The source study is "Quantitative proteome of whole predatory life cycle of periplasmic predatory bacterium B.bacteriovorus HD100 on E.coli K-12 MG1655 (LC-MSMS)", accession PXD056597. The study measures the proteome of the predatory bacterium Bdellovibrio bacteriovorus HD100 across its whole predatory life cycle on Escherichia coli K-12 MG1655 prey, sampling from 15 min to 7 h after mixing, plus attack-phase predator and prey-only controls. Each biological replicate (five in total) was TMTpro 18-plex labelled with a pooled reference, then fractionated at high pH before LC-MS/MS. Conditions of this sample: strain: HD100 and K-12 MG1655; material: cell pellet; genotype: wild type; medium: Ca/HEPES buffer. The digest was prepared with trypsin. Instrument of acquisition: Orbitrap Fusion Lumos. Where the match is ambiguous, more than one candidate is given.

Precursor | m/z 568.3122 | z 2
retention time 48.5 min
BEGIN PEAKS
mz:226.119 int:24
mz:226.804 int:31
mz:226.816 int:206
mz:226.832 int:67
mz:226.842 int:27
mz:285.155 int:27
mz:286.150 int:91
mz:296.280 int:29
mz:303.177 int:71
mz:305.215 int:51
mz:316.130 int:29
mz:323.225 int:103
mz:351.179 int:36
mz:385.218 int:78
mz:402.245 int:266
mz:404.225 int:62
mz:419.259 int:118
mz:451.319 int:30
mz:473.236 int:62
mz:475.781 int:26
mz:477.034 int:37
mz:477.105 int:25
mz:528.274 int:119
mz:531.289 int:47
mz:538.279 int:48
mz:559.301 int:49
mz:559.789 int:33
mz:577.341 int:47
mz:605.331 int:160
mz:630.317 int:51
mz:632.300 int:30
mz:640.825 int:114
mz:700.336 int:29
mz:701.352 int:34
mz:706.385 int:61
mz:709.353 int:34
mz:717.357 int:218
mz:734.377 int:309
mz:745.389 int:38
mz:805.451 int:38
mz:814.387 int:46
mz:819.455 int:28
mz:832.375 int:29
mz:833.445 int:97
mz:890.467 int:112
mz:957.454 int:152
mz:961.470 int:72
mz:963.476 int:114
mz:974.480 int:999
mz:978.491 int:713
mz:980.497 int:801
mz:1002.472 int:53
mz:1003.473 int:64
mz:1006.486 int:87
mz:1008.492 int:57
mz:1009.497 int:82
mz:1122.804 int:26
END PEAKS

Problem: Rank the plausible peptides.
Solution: [TMTpro]-NWEVGAR (0.98)

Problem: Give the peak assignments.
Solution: 303.177 is y3 | 402.245 is y4 | 531.289 is y5 | 419.259 is b1 | 605.331 is b2 | 734.377 is b3 | 833.445 is b4 | 890.467 is b5 | 286.150 is y3-NH3 | 385.218 is y4-NH3 | 700.336 is y6-NH3 | 577.341 is a2 | 706.385 is a3 | 805.451 is a4 | 559.301 is precursor-H2O^2+ | 305.215 is whole tag

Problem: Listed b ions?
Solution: b1, b2, b3, b4 and b5.

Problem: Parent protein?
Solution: YdiY protein (ydiY, Q6MRC5), residues 80 to 86.

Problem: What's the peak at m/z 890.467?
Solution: Peak m/z 890.467 -> b5: the first 5 residues (NWEVG), charge 1+.